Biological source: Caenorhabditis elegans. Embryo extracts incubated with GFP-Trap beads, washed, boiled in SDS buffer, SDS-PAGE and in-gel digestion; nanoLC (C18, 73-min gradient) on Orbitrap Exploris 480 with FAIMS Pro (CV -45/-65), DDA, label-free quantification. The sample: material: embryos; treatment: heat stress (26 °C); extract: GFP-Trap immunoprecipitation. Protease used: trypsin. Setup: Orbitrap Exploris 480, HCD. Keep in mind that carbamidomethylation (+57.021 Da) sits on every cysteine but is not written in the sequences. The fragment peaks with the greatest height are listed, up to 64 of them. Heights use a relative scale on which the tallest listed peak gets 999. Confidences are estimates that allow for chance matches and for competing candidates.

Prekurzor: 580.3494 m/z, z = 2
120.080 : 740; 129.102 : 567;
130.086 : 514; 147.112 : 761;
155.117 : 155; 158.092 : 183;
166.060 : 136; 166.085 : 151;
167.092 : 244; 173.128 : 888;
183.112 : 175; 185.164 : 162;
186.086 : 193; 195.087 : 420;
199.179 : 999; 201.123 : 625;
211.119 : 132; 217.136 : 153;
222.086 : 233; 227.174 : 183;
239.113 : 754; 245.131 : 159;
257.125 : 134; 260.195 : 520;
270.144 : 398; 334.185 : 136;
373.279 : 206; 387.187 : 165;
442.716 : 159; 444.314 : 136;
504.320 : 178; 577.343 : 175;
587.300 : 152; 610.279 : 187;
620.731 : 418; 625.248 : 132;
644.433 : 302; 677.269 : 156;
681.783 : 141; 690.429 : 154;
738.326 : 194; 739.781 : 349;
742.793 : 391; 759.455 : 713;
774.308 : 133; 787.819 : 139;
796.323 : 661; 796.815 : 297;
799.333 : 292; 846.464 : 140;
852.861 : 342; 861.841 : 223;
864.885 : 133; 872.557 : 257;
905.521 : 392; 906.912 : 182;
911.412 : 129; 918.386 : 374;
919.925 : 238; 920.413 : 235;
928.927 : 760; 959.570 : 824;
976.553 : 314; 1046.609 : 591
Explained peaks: 147.11 y1; 260.20 y2; 373.28 y3; 444.31 y4; 644.43 y6; 759.46 y7; 872.56 y8; 959.57 y9; 1046.61 y10; 201.12 b2; 129.10 y1-H2O; 130.09 y1-NH3; 183.11 b2-H2O; 270.14 b3-H2O; 173.13 a2; 387.19 int(DSLA)
Interpretation: LSSLDSLAILK 99%
Mods: none
Precursor mass error: -1.5 ppm
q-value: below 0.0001
Observed mass: 1158.684 Da
Order not fixed by the main ion series: S6-L7